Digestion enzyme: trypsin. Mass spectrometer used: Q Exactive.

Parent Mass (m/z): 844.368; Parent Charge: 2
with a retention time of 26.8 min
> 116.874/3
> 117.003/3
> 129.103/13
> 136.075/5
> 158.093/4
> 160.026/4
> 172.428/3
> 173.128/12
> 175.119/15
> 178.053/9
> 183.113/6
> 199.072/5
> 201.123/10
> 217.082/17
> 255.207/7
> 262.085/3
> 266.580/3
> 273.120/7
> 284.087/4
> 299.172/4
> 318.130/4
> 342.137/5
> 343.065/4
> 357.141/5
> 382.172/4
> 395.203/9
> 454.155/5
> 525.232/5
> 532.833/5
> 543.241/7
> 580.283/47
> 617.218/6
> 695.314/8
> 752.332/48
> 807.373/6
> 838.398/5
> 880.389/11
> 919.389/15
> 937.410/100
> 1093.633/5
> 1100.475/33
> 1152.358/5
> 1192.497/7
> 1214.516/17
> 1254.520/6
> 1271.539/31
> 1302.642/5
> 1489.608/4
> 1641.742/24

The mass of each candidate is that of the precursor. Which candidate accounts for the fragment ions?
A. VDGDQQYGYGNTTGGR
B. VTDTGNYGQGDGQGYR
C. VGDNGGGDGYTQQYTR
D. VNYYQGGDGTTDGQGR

Select B (VTDTGNYGQGDGQGYR). Compare the matched b and y ions: 1 for A, 11 for B, 1 for C and 2 for D.

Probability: 0.99
Peak identities:
* 136.075 = immonium Y
* 158.093 = y1-NH3
* 173.128 = a2
* 175.119 = y1
* 183.113 = b2-H2O
* 199.072 = int. TD-H2O
* 201.123 = b2
* 217.082 = int. TD
* 273.120 = int. TGN
* 318.130 = int. TDT
* 395.203 = y3
* 580.283 = y5
* 695.314 = y6
* 752.332 = y7
* 880.389 = y8
* 937.410 = y9
* 1100.475 = y10
* 1214.516 = y11
* 1254.520 = y12-NH3
* 1271.539 = y12